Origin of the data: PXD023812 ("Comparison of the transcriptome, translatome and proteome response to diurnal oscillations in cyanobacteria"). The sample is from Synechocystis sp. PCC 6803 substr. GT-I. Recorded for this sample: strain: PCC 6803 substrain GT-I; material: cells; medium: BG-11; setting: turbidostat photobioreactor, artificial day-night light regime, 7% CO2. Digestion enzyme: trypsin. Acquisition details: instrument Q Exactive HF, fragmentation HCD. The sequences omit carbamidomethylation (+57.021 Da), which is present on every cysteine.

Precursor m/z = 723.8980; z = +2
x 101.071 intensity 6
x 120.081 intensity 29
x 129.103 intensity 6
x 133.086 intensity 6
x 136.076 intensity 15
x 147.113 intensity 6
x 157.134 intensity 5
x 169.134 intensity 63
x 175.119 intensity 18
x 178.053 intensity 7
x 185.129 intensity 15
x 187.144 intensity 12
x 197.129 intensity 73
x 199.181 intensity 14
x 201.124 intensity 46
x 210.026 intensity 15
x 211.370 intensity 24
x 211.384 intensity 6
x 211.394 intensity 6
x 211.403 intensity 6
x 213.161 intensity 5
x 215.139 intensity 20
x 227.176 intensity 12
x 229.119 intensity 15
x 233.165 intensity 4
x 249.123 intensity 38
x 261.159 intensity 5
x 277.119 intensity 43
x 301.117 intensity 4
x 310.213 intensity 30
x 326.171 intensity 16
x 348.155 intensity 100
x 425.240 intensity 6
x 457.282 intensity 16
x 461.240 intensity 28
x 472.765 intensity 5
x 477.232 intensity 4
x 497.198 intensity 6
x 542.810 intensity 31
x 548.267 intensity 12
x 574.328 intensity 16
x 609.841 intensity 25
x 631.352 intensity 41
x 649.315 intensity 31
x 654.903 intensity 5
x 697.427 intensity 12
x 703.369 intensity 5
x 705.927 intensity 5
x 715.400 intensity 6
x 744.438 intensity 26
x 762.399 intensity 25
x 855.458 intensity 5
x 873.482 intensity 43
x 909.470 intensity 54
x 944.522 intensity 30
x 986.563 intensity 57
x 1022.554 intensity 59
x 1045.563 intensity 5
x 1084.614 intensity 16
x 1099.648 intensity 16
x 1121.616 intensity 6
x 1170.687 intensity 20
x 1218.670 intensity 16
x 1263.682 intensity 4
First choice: DIPVIFLTASNEK
ID confidence: near certain, 99%
Other contenders: none in contention
PTMs: none; Elemental formula: C66H107N15O21; Monoisotopic mass: 1445.7766 Da; Precursor mass error: +3.4 ppm; Bond coverage: 9 of 12; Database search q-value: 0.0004; Organism: Synechocystis sp.; Precursor neutral mass: 1445.781 Da; Order not shown by the fragments: D1-I2, S10-E12
Peak labels:
immonium F	120.081
y1-H2O	129.103
y1	147.113
a2	201.124
b2	229.119
int IPV	310.213
b3	326.171
b4	425.240
int PVIF	457.282
y4	477.232
y5	548.267
y11 2+	609.841
y6	649.315
y7	762.399
y8	909.470
y9	1022.554
y10	1121.616
y11	1218.670